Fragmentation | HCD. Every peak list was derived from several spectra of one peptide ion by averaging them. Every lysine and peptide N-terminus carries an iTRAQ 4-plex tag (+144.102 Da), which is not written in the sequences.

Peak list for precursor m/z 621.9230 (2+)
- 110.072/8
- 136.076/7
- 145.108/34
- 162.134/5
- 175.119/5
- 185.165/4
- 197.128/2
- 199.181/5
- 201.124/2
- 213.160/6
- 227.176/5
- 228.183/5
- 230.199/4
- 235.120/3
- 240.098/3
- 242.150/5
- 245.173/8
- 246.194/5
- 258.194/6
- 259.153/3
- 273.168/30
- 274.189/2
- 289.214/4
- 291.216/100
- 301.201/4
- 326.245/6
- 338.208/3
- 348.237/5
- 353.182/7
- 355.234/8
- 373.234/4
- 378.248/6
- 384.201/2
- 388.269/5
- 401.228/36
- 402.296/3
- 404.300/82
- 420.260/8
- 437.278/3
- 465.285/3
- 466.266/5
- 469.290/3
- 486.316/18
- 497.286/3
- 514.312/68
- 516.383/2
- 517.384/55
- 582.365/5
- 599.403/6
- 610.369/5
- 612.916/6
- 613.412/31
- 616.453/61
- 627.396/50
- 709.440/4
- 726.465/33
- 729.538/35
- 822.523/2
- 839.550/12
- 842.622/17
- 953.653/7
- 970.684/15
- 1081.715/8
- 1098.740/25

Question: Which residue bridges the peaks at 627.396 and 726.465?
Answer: Measured gap 99.069 versus residue mass 99.068: a match to valine (V).

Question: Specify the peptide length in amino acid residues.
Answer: Length: 8 residues.

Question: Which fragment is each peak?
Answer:
ion	m/z
tag ion	145.11
IV-CO internal	185.17
LI-CO internal	199.18
IV internal	213.16
LI internal	227.18
QL internal	242.15
a1+	245.17
b1+	273.17
y1-NH3+	274.19
y1+	291.22
LIV internal	326.25
QLI internal	355.23
a2+	373.23
b2-NH3+	384.20
b2+	401.23
y2+	404.30
a3+	486.32
b3-NH3+	497.29
b3+	514.31
y3+	517.38
a4+	599.40
b4-NH3+	610.37
precursor-H2O++	612.92
precursor-NH3++	613.41
y4+	616.45
b4+	627.40
b5-NH3+	709.44
b5+	726.47
y5+	729.54
b6-NH3+	822.52
b6+	839.55
y6+	842.62
y7-NH3+	953.65
y7+	970.68

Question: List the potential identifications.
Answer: QQLIVILK
Assignment confidence: 99%
Runners-up: none found

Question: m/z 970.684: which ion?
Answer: Peak m/z 970.684 -> y7+: the last 7 residues (QLIVILK), charge 1+.

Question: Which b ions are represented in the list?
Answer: b1, b2, b3, b4, b5 and b6.

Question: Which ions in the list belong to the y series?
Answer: y1, y2, y3, y4, y5, y6 and y7.